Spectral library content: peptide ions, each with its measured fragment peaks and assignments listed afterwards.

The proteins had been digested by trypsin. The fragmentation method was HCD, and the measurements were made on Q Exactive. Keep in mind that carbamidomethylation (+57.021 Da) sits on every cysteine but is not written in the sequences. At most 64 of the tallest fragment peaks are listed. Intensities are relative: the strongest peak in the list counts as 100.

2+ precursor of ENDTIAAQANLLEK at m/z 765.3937
mz[129.103]=2 y1-H2O+; mz[147.113]=4 y1+; mz[187.145]=2 int TI-CO; mz[199.072]=3 int DT-H2O; mz[215.140]=2 int TI
mz[217.083]=5 int DT; mz[226.083]=13 b2-H2O+; mz[228.136]=3 int NL; mz[244.093]=4 b2+; mz[258.146]=5 y2-H2O+
mz[276.157]=6 y2+; mz[279.135]=5; mz[299.172]=4 int ANL; mz[312.156]=4; mz[313.115]=5
mz[331.126]=2 a3+; mz[341.110]=13 b3-H2O+; mz[359.121]=6 b3+; mz[361.115]=3; mz[379.126]=4
mz[389.241]=8 y3+; mz[397.135]=3; mz[398.133]=2; mz[406.137]=3; mz[407.121]=7
mz[424.148]=25; mz[425.131]=11; mz[426.197]=3; mz[430.158]=2; mz[442.158]=37 b4-H2O+
mz[460.169]=10 b4+; mz[498.270]=2; mz[502.325]=6 y4+; mz[509.237]=7; mz[510.227]=3
mz[523.290]=2; mz[527.247]=5; mz[528.237]=2; mz[537.233]=8; mz[538.217]=3
mz[545.255]=3 a5+; mz[552.281]=4; mz[555.242]=11 b5-H2O+; mz[556.239]=3; mz[569.305]=6
mz[573.254]=2 b5+; mz[594.325]=2; mz[616.369]=10 y5+; mz[626.277]=5 b6-H2O+; mz[644.292]=2 b6+
mz[665.366]=3; mz[682.394]=4; mz[687.406]=18 y6+; mz[797.450]=2 y7-H2O+; mz[798.439]=10 y7-NH3+
mz[811.434]=3; mz[815.464]=18 y7+; mz[886.503]=44 y8+; mz[940.511]=4 y9-NH3+; mz[957.539]=100 y9+
mz[1070.625]=23 y10+; mz[1171.674]=8 y11+; mz[1187.609]=3; mz[1286.702]=8 y12+
Match confidence: 0.99